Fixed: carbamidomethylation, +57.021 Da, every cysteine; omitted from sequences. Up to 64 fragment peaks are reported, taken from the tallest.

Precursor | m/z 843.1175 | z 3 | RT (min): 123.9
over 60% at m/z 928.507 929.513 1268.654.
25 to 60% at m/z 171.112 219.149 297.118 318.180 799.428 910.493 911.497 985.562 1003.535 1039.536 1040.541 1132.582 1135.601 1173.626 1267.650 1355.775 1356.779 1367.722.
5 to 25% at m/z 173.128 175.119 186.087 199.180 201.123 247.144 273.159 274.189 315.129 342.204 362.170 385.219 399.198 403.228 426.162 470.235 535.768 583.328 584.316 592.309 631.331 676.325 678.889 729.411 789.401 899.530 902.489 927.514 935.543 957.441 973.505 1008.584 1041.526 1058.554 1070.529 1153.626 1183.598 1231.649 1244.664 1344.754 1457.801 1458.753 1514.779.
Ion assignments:
175.119 → y1 +R
676.325 → y5
789.401 → y6 +L
902.489 → y7 +L
1003.535 → y8 +T
1132.582 → y9 +E
1231.649 → y10 +V
1457.801 → y12 +LL
729.411 → y12++
171.112 → b2 +VA
957.441 → b10
1070.529 → b11 +L
535.768 → b11++
1183.598 → b12 +L
592.309 → b12++
1039.536 → b20-H2O++
186.087 → internal-GAG
Rank 1: VAESCKPGAGLLLVETLLDEEKR 99%
Modified residues: only the fixed ones; Formula: C109H187N29O37S; Calculated monoisotopic mass: 2526.3363 Da; Explained intensity: 22%; Taxon: Homo sapiens

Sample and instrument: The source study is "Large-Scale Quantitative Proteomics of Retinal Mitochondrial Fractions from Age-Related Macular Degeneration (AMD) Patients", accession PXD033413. The sample under study is from Homo sapiens. Peptides were generated by digestion with trypsin. MS instrument: Orbitrap Fusion Lumos.